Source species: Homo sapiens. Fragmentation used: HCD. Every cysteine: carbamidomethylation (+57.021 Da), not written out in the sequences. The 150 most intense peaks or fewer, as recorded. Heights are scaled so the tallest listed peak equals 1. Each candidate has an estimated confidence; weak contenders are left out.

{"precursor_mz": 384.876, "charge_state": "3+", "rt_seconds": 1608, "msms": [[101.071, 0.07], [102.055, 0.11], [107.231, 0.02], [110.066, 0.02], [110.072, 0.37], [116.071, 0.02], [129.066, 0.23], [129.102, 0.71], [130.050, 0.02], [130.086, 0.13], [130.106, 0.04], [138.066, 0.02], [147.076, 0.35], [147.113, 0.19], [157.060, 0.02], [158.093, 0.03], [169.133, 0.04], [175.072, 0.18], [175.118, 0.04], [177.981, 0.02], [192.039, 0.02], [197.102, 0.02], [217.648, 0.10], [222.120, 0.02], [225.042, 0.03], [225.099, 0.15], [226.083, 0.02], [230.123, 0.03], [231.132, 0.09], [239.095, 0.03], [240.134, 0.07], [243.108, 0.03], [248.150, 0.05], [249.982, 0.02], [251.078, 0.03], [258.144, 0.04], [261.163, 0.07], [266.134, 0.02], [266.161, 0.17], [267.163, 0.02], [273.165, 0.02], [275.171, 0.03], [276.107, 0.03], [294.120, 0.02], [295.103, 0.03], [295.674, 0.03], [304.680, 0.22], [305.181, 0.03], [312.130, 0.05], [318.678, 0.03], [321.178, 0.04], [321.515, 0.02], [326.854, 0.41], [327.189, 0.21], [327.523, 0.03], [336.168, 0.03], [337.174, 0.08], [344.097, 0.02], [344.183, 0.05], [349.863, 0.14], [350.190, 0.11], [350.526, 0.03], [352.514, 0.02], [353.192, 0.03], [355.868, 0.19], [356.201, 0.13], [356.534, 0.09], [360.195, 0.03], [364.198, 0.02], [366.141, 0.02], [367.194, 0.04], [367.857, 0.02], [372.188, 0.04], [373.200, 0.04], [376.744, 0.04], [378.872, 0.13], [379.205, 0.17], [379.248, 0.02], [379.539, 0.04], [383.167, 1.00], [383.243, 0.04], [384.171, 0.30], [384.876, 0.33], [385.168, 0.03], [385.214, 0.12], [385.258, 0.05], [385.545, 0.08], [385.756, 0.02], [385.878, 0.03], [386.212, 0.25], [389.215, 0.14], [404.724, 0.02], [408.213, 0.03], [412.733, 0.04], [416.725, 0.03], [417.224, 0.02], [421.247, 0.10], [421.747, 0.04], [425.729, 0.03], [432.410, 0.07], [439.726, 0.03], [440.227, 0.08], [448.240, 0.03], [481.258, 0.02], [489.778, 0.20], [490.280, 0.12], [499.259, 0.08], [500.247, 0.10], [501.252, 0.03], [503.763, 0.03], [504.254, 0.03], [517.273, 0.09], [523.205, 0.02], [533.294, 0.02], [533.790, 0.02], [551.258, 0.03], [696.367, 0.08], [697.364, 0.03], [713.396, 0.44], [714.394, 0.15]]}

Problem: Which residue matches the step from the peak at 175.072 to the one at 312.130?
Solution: A difference of 137.058 is observed; it matches histidine (H), residue mass 137.059.

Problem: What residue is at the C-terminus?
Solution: K, that is, lysine.

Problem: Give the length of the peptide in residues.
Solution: Residue count: 10.

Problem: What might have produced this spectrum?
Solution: {"SSHKPVQNQK": "near certain"}

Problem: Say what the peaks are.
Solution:
- imm. Q, 101.071
- imm. H, 110.072
- y1-H2O+, 129.102
- y1-NH3+, 130.086
- y1-H2O+ isotope, 130.106
- a2+, 147.076
- y1+, 147.113
- b2-H2O+, 157.060
- b2+, 175.072
- y2-NH3+, 258.144
- y2+, 275.171
- b3-H2O+, 294.120
- b3+, 312.130
- b6++, 318.678
- y8+++, 326.854
- y8+++ isotope, 327.189
- y8+++ 2nd isotope, 327.523
- internal SHK, 353.192
- y9+++, 355.868
- y9+++ isotope, 356.201
- y9+++ 2nd isotope, 356.534
- y3-NH3+, 372.188
- precursor-H2O+++, 378.872
- precursor-H2O+++ isotope, 379.205
- precursor-H2O+++ 2nd isotope, 379.539
- precursor+++, 384.876
- precursor+++ isotope, 385.214
- precursor+++ 2nd isotope, 385.545
- precursor+++ 3rd isotope, 385.878
- y3+, 389.215
- y7-NH3++, 412.733
- y7++, 421.247
- y7++ isotope, 421.747
- b8++, 439.726
- b4+, 440.227
- y8++, 489.778
- y8++ isotope, 490.280
- y4-H2O+, 499.259
- y4-NH3+, 500.247
- y4-NH3+ isotope, 501.252
- y4+, 517.273
- y9++, 533.294
- y9++ isotope, 533.790
- y6-NH3+, 696.367
- y6-NH3+ isotope, 697.364
- y6+, 713.396
- y6+ isotope, 714.394